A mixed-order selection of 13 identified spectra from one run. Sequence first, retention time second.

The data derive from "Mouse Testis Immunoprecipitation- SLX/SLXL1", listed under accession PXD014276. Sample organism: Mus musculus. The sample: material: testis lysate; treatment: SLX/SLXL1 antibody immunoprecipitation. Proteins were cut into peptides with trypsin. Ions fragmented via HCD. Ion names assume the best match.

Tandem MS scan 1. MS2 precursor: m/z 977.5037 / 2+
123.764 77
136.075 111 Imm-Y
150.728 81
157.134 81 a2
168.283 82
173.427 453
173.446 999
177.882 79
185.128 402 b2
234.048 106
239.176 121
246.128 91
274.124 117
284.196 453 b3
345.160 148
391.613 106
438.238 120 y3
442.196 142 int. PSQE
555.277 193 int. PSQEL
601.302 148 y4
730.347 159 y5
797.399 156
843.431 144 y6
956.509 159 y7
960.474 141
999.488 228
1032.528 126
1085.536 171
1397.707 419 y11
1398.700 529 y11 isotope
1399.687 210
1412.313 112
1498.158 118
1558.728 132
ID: LAVLC[Carbamidomethyl]PSQELLEYYQK
Confidence: almost certain
RT (min): 131.0

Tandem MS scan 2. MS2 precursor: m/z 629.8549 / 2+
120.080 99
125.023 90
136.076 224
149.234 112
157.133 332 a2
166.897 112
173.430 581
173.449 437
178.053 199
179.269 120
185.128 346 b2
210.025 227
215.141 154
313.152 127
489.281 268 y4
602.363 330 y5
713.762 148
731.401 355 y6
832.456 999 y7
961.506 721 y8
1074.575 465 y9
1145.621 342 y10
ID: IALETELSNIR
Confidence: almost certain
RT (min): 102.9

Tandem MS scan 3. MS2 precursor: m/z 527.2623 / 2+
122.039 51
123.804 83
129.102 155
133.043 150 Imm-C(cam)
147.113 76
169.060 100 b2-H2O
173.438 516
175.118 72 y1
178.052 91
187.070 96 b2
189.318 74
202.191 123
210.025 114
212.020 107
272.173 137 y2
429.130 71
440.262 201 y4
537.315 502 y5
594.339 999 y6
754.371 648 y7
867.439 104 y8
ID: EGLC[Carbamidomethyl]GPPAPR
Confidence: almost certain
RT (min): 54.0

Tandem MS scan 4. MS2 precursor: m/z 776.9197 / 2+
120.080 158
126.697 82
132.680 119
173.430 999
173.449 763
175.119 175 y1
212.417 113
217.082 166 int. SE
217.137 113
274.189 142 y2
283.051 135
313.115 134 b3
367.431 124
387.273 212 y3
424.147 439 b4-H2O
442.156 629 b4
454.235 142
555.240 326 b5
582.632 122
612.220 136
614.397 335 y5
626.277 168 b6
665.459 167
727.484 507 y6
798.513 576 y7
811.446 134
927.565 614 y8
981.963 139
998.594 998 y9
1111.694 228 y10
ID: [Gln->pyro-Glu]-QNSELAEALQVLVR
Confidence: almost certain
RT (min): 147.4

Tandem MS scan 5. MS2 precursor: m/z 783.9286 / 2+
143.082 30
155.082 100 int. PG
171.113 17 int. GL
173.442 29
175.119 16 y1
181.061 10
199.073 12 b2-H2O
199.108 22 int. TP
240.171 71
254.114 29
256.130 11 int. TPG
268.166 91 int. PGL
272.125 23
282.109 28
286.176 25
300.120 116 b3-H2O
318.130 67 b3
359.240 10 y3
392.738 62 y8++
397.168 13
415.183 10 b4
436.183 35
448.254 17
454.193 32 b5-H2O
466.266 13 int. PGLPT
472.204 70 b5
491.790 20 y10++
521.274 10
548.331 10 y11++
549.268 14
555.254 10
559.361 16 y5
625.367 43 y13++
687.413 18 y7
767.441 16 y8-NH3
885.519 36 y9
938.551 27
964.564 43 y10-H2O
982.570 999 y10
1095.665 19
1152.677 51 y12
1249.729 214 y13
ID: [Acetyl]-SSTPGLPTPGASLALR
Confidence: almost certain
RT (min): 130.2

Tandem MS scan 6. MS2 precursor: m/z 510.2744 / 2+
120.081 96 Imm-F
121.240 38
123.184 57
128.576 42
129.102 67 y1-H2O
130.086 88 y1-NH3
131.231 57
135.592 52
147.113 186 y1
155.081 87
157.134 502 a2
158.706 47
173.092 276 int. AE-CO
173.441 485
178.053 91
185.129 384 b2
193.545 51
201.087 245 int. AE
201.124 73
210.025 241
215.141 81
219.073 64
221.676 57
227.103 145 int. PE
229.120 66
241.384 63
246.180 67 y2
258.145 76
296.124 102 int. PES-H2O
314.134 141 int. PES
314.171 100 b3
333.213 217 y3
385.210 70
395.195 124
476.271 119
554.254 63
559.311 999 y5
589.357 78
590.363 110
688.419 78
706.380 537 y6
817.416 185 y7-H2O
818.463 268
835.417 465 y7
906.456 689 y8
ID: IAEFPESVK
Confidence: almost certain
RT (min): 71.0

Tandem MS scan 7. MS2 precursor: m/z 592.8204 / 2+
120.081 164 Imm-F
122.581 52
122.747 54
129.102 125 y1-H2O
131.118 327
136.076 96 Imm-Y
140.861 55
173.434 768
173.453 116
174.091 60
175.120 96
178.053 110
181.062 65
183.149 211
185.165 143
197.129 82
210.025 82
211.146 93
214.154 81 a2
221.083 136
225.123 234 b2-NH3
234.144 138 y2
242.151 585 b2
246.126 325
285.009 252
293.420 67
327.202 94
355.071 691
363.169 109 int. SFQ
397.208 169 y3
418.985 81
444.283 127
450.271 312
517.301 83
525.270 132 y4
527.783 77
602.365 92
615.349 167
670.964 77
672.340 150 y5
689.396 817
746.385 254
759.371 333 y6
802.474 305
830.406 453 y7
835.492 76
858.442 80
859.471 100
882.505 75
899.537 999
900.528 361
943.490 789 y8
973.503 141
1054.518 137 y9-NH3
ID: LQLASFQYSK
Confidence: almost certain
Probably co-isolated: VLNLMGNPVTK/2 at m/z 593.34, with b3 327.202; y4 444.283; y6 615.349; y7 746.385; y8 859.471
RT (min): 91.6

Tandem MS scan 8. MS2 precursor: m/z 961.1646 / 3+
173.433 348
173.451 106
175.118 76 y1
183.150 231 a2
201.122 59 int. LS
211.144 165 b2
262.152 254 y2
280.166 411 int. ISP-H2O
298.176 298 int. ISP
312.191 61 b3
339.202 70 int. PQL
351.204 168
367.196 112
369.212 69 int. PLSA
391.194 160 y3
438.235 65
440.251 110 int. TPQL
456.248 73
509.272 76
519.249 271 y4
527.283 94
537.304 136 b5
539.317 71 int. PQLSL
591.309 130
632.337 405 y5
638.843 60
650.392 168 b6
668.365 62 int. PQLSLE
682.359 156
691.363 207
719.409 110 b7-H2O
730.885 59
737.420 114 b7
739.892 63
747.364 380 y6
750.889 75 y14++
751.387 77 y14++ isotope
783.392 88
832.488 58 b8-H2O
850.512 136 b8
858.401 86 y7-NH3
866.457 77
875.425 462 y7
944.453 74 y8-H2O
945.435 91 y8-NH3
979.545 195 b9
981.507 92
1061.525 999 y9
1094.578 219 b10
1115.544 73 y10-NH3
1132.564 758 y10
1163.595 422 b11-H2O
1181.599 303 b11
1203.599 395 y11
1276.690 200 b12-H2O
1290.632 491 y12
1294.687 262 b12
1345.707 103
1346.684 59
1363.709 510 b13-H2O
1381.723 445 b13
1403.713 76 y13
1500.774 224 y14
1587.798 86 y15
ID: LPTPQLSLEDSISPLSAAVSQDIQESR
Confidence: highly likely
RT (min): 139.0

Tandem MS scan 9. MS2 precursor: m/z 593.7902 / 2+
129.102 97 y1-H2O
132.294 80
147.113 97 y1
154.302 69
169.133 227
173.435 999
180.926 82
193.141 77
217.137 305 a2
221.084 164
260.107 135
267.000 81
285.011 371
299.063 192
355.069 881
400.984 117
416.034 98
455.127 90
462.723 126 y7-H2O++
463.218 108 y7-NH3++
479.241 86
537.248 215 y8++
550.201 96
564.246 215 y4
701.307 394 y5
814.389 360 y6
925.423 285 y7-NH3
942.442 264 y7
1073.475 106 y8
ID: IMQLHC[Carbamidomethyl]QEK
Confidence: almost certain
RT (min): 39.3

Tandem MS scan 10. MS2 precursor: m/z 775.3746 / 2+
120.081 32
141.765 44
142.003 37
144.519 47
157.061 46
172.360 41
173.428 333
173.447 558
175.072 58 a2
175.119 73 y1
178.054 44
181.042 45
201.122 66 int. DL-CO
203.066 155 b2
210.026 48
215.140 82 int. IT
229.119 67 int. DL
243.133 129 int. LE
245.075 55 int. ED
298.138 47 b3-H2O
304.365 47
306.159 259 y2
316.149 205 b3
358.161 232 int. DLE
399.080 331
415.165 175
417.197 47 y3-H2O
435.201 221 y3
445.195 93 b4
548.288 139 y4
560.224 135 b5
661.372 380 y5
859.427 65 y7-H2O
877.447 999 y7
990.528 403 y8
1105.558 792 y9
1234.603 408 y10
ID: SDLEDITDLIEMR
Confidence: almost certain
RT (min): 140.6

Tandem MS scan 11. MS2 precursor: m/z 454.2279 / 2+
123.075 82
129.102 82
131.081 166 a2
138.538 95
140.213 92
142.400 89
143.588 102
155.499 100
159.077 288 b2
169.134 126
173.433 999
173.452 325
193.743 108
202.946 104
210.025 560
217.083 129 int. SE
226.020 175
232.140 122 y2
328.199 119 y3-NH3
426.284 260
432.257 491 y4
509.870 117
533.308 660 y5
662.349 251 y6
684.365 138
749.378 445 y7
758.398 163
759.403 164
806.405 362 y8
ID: TGSETSLGR
Confidence: almost certain
RT (min): 33.7

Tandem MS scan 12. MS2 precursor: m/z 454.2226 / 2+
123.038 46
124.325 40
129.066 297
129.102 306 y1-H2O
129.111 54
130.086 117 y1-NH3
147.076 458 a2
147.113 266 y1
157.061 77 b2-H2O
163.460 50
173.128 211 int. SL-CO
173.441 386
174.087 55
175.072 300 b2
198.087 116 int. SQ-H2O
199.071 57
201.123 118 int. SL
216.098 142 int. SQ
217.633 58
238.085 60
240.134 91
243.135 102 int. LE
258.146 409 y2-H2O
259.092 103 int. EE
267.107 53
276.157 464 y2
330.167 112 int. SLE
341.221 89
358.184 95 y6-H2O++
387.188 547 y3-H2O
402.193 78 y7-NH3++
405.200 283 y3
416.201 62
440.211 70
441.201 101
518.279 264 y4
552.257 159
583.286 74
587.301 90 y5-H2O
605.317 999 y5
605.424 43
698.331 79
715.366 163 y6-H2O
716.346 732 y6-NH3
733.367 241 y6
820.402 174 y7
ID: SSQSLEEK
Confidence: almost certain
RT (min): 26.9

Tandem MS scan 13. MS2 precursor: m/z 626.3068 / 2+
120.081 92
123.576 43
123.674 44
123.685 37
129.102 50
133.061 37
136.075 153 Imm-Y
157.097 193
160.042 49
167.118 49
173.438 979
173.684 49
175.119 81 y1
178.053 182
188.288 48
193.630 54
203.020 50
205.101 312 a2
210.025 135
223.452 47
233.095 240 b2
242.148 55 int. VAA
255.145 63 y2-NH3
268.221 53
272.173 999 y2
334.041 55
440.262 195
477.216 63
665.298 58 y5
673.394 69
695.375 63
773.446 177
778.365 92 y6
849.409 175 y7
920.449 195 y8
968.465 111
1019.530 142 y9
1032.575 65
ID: TMVAALDYDPR
Confidence: almost certain
RT (min): 92.7